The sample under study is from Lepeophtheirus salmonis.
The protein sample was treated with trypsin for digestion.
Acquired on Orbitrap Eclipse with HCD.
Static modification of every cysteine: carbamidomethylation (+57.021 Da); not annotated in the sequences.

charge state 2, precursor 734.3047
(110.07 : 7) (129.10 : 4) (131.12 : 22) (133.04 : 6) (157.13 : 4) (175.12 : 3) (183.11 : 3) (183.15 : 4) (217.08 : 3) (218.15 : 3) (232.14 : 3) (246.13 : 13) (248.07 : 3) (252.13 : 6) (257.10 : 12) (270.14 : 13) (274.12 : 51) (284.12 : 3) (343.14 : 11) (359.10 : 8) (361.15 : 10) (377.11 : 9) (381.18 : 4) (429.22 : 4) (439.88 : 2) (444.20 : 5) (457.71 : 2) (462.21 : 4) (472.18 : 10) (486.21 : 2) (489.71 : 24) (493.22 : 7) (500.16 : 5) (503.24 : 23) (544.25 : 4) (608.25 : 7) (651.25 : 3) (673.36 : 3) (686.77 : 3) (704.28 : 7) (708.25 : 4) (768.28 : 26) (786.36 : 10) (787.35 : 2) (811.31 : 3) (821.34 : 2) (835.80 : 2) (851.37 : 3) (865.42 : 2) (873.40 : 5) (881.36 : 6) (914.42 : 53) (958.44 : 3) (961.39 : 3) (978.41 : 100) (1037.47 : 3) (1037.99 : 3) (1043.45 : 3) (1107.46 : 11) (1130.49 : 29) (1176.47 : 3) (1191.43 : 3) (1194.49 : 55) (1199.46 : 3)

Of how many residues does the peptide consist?
Its length is 12 residues.

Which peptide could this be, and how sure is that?
LCSEPICDM[+15.9949]NGR 99%

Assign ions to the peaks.
y1 175.12 | y2 232.14 | y4 493.22 | y5 608.25 | y6 768.28 | y7 881.36 | y8 978.41 | y8²⁺ 489.71 | y9 1107.46 | y10 1194.49 | b2 274.12 | b3 361.15 | y4-CH4SO 429.22 | y5-CH4SO 544.25 | y6-CH4SO 704.28 | y8-CH4SO 914.42 | y8-NH3 961.39 | y9-CH4SO 1043.45 | y10-CH4SO 1130.49 | y10-H2O 1176.47 | b3-H2O 343.14 | b4-H2O 472.18 | a2 246.13 | int. SE 217.08 | int. CS 248.07 | int. CSE-H2O 359.10 | int. CSE 377.11 | int. PICD 486.21 | immonium C(cam) 133.04

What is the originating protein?
Female cement gland secreted 1 (LSAA_1793, A0A649ZUQ4), residues 68 to 79 (not unique: other genes encoding it, 2).

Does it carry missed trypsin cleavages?
Zero.

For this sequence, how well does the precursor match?
Computed m/z 734.3049, giving -0.3 ppm error.

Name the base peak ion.
m/z 978.41 is labelled y8, which refers to the last 8 residues (PICDMNGR), charge 1+.